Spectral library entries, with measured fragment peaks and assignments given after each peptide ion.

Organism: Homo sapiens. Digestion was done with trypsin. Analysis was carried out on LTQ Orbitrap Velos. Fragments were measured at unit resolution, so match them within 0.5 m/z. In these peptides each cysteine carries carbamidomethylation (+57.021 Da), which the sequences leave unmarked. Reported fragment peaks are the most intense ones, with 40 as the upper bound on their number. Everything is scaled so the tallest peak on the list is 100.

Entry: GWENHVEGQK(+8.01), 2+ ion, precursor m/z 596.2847
216.0 5 a2
244.0 7 b2
340.2 6 y3
343.2 4
410.2 4 y7^2
465.5 7
466.4 8
469.2 6
474.7 7 y8^2
481.3 4
524.5 19
563.4 21
574.0 18
575.1 14
577.5 17
578.4 38
579.3 15
586.6 100
587.4 99
703.3 7
705.3 8
714.4 4
723.3 8 b6
724.3 4 b6 M+1
773.8 4
780.6 4
785.6 7
786.5 7
819.4 12 y7
820.3 5 y7 M+1
852.3 9 b7
853.3 6 b7 M+1
913.4 4
914.4 4
948.4 9 y8
949.4 4 y8 M+1
978.4 4
992.2 27
1037.3 5 b9
1038.4 5
Confidence: very high

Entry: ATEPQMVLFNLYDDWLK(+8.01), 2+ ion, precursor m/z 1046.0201
569.2 6 y4
658.3 4 b6
684.3 6 y5
739.3 7 b7-18
757.3 7 b7
847.3 12 y6
848.4 4 y6 M+1
852.3 7 b8-18
870.4 8 b8
871.5 4 b8 M+1
877.4 4
895.6 100 y14^2
896.4 10
960.2 14 y15^2 or y7
999.5 5 b9-18
1010.7 5
1017.4 9 b9
1018.4 5 b9 M+1
1019.6 4
1024.8 5
1027.7 5
1028.5 10
1074.4 19 y8
1075.5 10 y8 M+1
1179.8 13
1180.7 10
1218.6 4
1221.5 30 y9
1222.5 15 y9 M+1
1244.6 5 b11
1245.6 4 b11 M+1
1249.7 6
1299.6 4
1333.9 6
1334.6 35 y10
1335.6 23 y10 M+1
1336.6 4
1433.6 12 y11
1434.6 8 y11 M+1
1564.6 7 y12
Confidence: very high